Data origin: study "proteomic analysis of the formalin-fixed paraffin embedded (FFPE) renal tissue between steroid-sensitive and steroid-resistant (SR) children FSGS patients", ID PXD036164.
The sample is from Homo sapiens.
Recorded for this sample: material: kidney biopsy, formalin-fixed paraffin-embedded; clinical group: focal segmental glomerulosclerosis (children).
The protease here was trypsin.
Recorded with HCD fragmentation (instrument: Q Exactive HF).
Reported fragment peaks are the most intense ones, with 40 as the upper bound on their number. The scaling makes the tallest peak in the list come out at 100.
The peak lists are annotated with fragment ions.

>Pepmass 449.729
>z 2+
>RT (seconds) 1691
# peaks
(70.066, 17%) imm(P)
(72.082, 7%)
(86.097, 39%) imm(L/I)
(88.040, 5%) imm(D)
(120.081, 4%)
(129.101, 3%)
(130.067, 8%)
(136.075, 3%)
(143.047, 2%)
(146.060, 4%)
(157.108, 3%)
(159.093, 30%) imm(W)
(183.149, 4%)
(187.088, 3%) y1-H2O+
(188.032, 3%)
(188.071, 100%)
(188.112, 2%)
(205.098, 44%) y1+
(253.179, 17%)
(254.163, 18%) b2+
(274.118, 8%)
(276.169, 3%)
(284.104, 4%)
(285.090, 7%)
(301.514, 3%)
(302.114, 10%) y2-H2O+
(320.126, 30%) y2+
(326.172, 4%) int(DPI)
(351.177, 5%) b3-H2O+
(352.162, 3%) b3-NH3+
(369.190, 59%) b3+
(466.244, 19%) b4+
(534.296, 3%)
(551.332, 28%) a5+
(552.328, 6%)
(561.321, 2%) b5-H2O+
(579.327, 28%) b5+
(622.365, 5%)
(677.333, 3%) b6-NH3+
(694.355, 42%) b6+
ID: RPDPIDW, probability 0.98
Molecular formula: C41H59N11O12
Monoisotopic mass: 897.4345 Da
Explained intensity: 66%
Protein's organism: Homo sapiens
Precursor neutral mass: 897.443 Da
Residues whose order the peaks leave open: R1-P2